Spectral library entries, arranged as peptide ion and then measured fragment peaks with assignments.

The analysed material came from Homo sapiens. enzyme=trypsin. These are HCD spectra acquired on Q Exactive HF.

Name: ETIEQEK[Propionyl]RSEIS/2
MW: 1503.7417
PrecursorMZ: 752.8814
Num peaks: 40
129.103 21
136.076 43
140.108 50
185.093 34
203.103 16 a2
204.135 19
213.088 53 b2-H2O
215.140 18
219.135 30 y2
231.098 34 b2
243.135 27
249.161 86
258.110 17
275.172 23
277.156 87
308.162 28
326.172 49 b3-H2O
455.215 19 b4-H2O
459.294 17
578.325 100
591.312 28 y5
613.842 32
614.346 36
686.361 18
775.434 34 y6
814.406 18
904.477 44 y7
914.539 31
943.448 20
971.558 39
1032.535 55 y8
1056.536 20
1058.589 44
1143.576 17 y9-H2O
1155.642 56
1161.579 76 y9
1227.683 16
1268.615 25 b10-H2O
1274.670 20 y10
1286.627 57 b10
Probability correct: 90%

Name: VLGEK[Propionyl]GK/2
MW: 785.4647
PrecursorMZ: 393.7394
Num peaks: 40
55.055 5
60.057 3
63.811 2
70.066 7
72.082 100 immonium V
74.061 2
84.045 2 immonium E-H2O
84.082 13 immonium K-NH3
86.097 69 immonium L/I
101.072 2
102.056 3 immonium E
110.072 3
120.082 3
129.103 9 y1-H2O
130.050 3
130.087 2 y1-NH3
136.076 2
140.107 28
147.077 4
147.113 3 y1
157.134 4
158.093 3
173.129 2
175.119 6
185.165 74 a2
197.129 3
204.134 5 y2
213.160 14 b2
242.150 4 int(K[Propionyl]G)
303.243 2
344.207 4 y6²⁺
353.182 3 int(GEK[Propionyl]-H2O)
356.230 3
371.192 8 int(GEK[Propionyl])
388.256 18 y3
428.214 2 int(GEK[Propionyl]G)
517.298 2 y4
545.309 2
574.320 54 y5
687.401 11 y6
Probability correct: 90%